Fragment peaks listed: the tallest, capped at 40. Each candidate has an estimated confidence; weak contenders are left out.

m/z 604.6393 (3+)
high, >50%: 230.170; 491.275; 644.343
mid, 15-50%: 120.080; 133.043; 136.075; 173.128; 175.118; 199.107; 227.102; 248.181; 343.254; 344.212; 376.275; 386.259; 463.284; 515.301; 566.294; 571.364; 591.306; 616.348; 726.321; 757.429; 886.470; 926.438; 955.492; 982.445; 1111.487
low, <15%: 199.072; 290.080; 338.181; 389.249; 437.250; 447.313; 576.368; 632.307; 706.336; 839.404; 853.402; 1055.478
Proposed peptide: [TMT6plex]-GVEELESLC[Carbamidomethyl]EVYR, 99%
Precursor mass error: -0.7 ppm | Bonds covered: 11 of 12 | Source protein: Centromere protein F (CENPF, P49454) | Protein's organism: Homo sapiens | Residues whose order the peaks leave open: G1-V2
Ion assignments: 175.12 is y1 +R | 338.18 is y2 +Y | 437.25 is y3 +V | 566.29 is y4 +E | 726.32 is y5 +C[Carbamidomethyl] | 839.40 is y6 +L | 926.44 is y7 +S | 1055.48 is y8 +E | 386.26 is b2 +[TMT6plex]-GV | 515.30 is b3 +E | 644.34 is b4 +E | 757.43 is b5 +L | 886.47 is b6 +E | 955.49 is b7-H2O | 616.35 is a4 | 290.08 is int. C[Carbamidomethyl]E | 133.04 is imm C(cam) | 136.08 is imm Y | 230.17 is tag ion

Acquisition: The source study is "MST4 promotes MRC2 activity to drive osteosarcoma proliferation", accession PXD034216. Organism(s): Homo sapiens. Recorded for this sample: strain: SaOS-2; material: osteosarcoma cells; tmt mix: MST4 overexpression and empty vector control, three replicates each. The digesting enzyme was trypsin. Data were collected with HCD fragmentation on Orbitrap Fusion.